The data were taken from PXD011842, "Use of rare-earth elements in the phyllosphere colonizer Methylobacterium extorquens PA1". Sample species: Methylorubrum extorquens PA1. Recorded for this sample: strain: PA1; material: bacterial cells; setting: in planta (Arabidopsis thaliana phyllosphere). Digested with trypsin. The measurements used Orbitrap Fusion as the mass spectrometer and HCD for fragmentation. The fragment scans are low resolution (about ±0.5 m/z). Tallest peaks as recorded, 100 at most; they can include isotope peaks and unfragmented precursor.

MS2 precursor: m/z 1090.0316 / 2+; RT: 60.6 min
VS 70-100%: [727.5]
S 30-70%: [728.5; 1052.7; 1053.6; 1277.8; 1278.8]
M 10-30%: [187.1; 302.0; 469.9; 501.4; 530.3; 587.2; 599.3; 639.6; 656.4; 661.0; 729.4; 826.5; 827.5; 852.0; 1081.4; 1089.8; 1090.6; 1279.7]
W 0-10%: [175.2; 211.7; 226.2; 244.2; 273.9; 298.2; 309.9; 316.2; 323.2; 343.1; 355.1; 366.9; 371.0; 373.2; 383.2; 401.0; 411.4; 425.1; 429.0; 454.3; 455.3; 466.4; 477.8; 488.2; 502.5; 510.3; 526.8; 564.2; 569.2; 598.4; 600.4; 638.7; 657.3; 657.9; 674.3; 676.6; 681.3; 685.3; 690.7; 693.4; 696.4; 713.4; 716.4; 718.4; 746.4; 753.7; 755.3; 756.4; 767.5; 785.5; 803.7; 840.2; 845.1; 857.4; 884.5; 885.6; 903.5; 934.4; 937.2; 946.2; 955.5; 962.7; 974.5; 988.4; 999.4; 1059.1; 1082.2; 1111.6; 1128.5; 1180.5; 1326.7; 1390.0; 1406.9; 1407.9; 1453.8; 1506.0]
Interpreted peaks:
175.2	y1 +R
501.4	y5
727.5	y7 +PE
826.5	y8 +V
955.5	y9 +E
1052.7	y10 +P
526.8	y10++
1277.8	y12 +PQ
639.6	y12++
1406.9	y13 +E
1506.0	y14 +V
187.1	b2 +GE
373.2	b4 +SV
488.2	b5 +D
674.3	b7 +GE
999.4	b10 +VEP
355.1	b4-H2O
656.4	b7-H2O
755.3	b8-H2O
884.5	b9-H2O
1081.4	parent-H2O++
502.5	y5 isotope
728.5	y7 isotope
756.4	b8-H2O isotope
827.5	y8 isotope
1053.6	y10 isotope
1278.8	y12 isotope
Leading candidate: GESVDGEVEPQPEVPEGGLVR (99%)
Modified residues: none; Calculated monoisotopic mass: 2178.0441 Da; Mass error: +2.1 ppm; Share of listed intensity explained: 51%; Backbone bonds with an ion: 13 of 20; Taxon: Methylorubrum extorquens; Neutral mass: 2178.049 Da; Residues whose order the peaks leave open: G1-E2, S3-V4, G6-E7, P15-E16, G17-V20